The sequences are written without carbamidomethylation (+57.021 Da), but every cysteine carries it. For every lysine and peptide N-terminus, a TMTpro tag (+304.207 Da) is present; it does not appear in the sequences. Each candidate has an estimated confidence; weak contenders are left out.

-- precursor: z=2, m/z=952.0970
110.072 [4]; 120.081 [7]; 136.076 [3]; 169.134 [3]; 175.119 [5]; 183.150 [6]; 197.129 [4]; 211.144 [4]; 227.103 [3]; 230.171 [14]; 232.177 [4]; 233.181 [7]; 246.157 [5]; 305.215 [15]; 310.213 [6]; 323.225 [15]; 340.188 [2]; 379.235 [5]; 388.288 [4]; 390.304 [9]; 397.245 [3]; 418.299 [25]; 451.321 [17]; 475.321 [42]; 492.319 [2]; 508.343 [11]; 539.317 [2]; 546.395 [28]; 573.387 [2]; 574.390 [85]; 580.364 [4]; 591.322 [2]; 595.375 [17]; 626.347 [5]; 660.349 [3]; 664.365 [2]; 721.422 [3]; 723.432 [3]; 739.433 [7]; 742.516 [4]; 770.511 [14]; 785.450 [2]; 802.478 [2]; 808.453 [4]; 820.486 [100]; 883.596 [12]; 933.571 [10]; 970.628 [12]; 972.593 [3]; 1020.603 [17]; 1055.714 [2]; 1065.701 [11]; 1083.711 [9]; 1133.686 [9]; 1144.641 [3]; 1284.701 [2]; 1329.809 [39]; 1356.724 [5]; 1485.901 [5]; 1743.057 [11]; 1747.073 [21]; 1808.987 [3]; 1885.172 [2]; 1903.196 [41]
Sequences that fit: {"LGVPVLSLPQSGK": 0.99}
PTMs: only the fixed ones | Calculated mass: 1902.1799 Da | Cleavages seen: 11 of 12 | Organism: Python bivittatus | Observed mass: 1902.179 Da
Peak labels:
mz,ion
169.134,internal-VP-CO
183.150,internal-LP-CO
197.129,internal-VP
211.144,internal-LP
305.215,tag ion
310.213,internal-PVL
390.304,a1
397.245,internal-PVLS
418.299,b1
451.321,y1
475.321,b2
508.343,y2
546.395,a3
574.390,b3
595.375,y3
723.432,y4
742.516,a5
770.511,b5
802.478,y5-H2O
820.486,y5
883.596,b6
933.571,y6
970.628,b7
1020.603,y7
1055.714,a8
1065.701,b8-H2O
1083.711,b8
1133.686,y8
1329.809,y10
1485.901,y12
1903.196,precursor

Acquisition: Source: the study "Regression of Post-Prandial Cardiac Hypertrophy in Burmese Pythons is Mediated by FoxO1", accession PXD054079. Source organism: Python bivittatus. The sample: material: heart ventricle tissue; mixed: pooled feeding timepoints (TMT multiplex). The digesting enzyme was trypsin. Instrument: Q Exactive HF-X. Where isotope peaks gave a fragment's charge, it was converted to its singly charged m/z.